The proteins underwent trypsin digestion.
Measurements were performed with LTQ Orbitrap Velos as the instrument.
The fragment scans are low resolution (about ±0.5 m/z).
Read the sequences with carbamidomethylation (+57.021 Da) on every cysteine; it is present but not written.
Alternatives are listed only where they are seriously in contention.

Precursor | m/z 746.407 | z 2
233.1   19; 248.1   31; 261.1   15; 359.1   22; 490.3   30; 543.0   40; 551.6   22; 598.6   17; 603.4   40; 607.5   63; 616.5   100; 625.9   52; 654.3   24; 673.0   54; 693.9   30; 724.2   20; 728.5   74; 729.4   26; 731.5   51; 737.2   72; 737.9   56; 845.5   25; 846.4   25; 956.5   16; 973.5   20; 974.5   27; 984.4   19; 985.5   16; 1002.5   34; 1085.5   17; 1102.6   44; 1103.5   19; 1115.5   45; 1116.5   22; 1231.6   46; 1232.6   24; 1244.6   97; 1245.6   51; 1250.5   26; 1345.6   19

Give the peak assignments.
y4 at 490.3, y5 at 603.4, y12^2+ at 673.0, b9 at 1002.5, b10 at 1115.5, b11 at 1244.6, b12 at 1345.6, y3-H2O at 359.1, b9-H2O at 984.4, a9 at 974.5, y2 or a2 at 248.1, prec-H2O^2+ at 737.2, b10 isotope at 1116.5, b11 isotope at 1245.6

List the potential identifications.
- FQALQSVDILETK, probability 98%

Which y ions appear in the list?
y4, y5 and y12.

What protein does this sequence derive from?
ATP-binding cassette sub-family A member 13 (ABCA13, Q86UQ4), residues 3436 to 3448.

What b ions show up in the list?
b9, b10, b11 and b12.